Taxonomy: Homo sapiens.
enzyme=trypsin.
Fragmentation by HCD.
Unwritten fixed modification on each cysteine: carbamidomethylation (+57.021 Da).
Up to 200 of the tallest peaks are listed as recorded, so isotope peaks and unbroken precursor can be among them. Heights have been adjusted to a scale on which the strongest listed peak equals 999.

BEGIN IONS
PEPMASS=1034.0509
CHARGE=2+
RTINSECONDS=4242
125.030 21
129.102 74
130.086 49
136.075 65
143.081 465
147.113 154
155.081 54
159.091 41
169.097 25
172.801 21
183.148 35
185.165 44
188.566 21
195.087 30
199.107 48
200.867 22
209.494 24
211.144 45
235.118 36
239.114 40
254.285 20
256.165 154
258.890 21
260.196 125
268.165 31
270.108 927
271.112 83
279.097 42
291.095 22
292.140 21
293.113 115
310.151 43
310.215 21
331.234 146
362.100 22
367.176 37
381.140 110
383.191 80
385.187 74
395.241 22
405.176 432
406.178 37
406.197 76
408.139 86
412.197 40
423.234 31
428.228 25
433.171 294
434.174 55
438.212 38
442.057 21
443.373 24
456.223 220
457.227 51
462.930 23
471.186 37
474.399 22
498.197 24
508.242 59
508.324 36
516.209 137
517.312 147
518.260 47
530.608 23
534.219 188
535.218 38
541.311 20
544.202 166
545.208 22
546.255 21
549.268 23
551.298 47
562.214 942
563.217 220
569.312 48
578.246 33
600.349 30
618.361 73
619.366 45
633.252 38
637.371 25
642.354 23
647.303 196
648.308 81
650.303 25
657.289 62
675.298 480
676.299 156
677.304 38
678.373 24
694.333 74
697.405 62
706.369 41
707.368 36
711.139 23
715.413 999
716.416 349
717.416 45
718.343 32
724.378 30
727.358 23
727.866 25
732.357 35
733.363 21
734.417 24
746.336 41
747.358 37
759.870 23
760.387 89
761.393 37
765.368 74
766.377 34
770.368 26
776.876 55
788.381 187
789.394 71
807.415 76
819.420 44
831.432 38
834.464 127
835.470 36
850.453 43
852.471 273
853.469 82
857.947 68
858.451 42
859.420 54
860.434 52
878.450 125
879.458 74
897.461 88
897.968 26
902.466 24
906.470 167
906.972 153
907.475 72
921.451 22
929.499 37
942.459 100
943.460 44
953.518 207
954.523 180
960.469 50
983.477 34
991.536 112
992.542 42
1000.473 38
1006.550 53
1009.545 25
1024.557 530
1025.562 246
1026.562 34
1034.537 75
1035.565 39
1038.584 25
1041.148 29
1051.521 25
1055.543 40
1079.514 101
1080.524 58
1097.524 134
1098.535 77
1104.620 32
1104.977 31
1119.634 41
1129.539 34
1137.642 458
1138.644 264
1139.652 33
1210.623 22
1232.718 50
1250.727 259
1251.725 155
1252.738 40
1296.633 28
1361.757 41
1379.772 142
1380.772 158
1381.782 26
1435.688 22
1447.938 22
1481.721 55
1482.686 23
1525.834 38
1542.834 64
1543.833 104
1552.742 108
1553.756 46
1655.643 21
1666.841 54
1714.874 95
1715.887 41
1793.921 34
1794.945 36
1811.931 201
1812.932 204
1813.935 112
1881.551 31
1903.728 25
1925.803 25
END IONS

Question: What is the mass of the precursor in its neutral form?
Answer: Applying (m/z − 1.00728) × 2 yields 2066.087 Da.

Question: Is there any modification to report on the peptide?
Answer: Yes. What should be reported: carbamylation on the N-terminus.

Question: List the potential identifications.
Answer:
- [+43.0058]-VLPGDYEILATHPTWALK 0.99

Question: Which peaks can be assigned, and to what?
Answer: 147.113 (y1); 260.196 (y2); 331.234 (y3); 517.312 (y4); 618.361 (y5); 715.413 (y6); 852.471 (y7); 953.518 (y8); 1024.557 (y9); 1137.642 (y10); 1250.727 (y11); 1379.772 (y12); 1542.834 (y13); 1714.874 (y15); 857.947 (y15^2); 1811.931 (y16); 906.470 (y16^2); 143.081 (b1); 256.165 (b2); 129.102 (y1-H2O); 130.086 (y1-NH3); 600.349 (y5-H2O); 697.405 (y6-H2O); 834.464 (y7-H2O); 1006.550 (y9-H2O); 1119.634 (y10-H2O); 1232.718 (y11-H2O); 1361.757 (y12-H2O); 1793.921 (y16-H2O); 897.461 (y16-H2O^2); 155.081 (int PG); 183.148 (int LP-CO); 199.107 (int PT); 211.144 (int LP); 235.118 (int HP); 239.114 (int TH); 268.165 (int LPG); 270.108 (int PGD); 279.097 (int DY); 292.140 (int ATH-H2O); 293.113 (int YE); 310.151 (int ATH); 367.176 (int PTW-H2O); 383.191 (int LPGD); 385.187 (int PTW); 406.197 (int YEI); 408.139 (int DYE); 423.234 (int LATH); 433.171 (int PGDY); 456.223 (int PTWA); 562.214 (int PGDYE); 569.312 (int PTWAL); 675.298 (int PGDYEI); 136.075 (imm. Y); 159.091 (imm. W); 271.112 (int PGD M+1); 434.174 (int PGDY M+1); 457.227 (int PTWA M+1); 563.217 (int PGDYE M+1); 619.366 (y5 M+1); 676.299 (int PGDYEI M+1); 677.304 (int PGDYEI M+2); 716.416 (y6 M+1); 717.416 (y6 M+2); 835.470 (y7-H2O M+1); 853.469 (y7 M+1); 858.451 (y15^2 M+1); 897.968 (y16-H2O^2 M+1); 906.972 (y16^2 M+1); 907.475 (y16^2 M+2); 954.523 (y8 M+1); 1025.562 (y9 M+1); 1026.562 (y9 M+2); 1138.644 (y10 M+1); 1139.652 (y10 M+2); 1251.725 (y11 M+1); 1252.738 (y11 M+2); 1380.772 (y12 M+1); 1381.782 (y12 M+2); 1543.833 (y13 M+1); 1715.887 (y15 M+1); 1812.932 (y16 M+1); 1813.935 (y16 M+2)

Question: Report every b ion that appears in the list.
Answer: b1 and b2.

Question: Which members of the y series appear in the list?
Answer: y1, y2, y3, y4, y5, y6, y7, y8, y9, y10, y11, y12, y13, y15 and y16.

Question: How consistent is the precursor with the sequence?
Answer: A theoretical m/z of 1034.0491 puts the error at +1.7 ppm.

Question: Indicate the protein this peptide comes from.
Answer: BOS complex subunit NOMO1 (NOMO1, Q15155), residues 176 to 193; it is shared, with other genes numbering 2.